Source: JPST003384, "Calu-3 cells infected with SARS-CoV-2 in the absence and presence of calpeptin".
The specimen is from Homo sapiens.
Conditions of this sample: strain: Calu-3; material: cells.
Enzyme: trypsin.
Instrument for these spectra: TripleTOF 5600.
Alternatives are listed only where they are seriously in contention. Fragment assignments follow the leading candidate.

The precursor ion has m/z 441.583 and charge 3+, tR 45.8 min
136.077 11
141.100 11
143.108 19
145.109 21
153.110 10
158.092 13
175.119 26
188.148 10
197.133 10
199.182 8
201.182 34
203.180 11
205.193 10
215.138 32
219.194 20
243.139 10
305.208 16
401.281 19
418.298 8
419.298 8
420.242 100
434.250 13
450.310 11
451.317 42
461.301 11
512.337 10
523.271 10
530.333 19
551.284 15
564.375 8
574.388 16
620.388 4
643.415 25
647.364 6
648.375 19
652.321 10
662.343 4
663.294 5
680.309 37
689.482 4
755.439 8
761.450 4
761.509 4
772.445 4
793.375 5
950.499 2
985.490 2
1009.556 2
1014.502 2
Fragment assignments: 175.119: y1 +R | 401.281: y3 +LL | 530.333: y4 +E | 643.415: y5 +L | 772.445: y6 +E | 420.242: b1 +[+304.2054]-D | 551.284: b2 +M | 158.092: y1-NH3 | 755.439: y6-NH3 | 652.321: a3
Candidates, best first: {"[+304.2054]-DMELELLR": "99%"}
PTMs: an iTRAQ 8-plex tag on the N-terminus
Elemental formula: C50[13C]7H99N14[15N]O18S
Protein: Laminin subunit beta-3 (LAMB3, Q13751)
Species: Homo sapiens